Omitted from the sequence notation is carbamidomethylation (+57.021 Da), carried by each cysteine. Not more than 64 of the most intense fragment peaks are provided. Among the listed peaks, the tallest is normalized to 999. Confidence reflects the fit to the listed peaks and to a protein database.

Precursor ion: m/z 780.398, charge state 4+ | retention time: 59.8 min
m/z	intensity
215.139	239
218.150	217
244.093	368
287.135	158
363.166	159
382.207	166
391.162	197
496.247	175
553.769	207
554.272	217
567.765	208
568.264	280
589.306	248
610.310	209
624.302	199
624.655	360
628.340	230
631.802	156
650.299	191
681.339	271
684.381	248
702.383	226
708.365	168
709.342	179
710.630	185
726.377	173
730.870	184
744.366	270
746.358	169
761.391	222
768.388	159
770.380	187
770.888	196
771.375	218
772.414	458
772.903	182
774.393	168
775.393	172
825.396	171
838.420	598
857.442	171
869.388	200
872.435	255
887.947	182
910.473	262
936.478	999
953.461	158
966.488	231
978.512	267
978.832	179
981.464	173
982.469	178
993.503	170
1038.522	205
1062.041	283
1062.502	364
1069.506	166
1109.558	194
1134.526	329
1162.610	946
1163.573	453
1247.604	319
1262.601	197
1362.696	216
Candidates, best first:
1) DAGFLSYKDHLPVSQVVVGDTDRQGSEAK, highly likely
Modified residues: none
Elemental formula: C135H212N38O47
Calculated mass: 3117.5367 Da
Explained intensity: 40%
Cleavages seen: 13 of 28
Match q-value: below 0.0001
Measured neutral mass: 3117.563 Da
Order not shown by the fragments: D1-G3, S6-H10, S14-Q15, G19-D20, T21-E27, A28-K29
Annotated peaks:
218.150 y2
244.093 b3
363.166 a4
391.162 b4
496.247 y9++
567.765 b10++
568.264 b10++ 13C
624.302 b11++
624.655 y18+++
631.802 y12++
681.339 y13++
730.870 y14++
838.420 y16++
872.435 y24+++
887.947 y17++
936.478 y18++
978.512 b18++
1134.526 b10
1163.573 b22-H2O++
1247.604 b11
1262.601 y12

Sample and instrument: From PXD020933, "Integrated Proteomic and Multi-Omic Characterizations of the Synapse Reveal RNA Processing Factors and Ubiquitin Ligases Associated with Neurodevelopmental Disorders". The study covers Homo sapiens and Mus musculus. Recorded for this sample: strain: hiPSC-derived induced neurons; material: induced neurons; time: 3 weeks; extract: postsynaptic density fraction. For digestion, trypsin was used. Data were collected with HCD fragmentation on Q Exactive.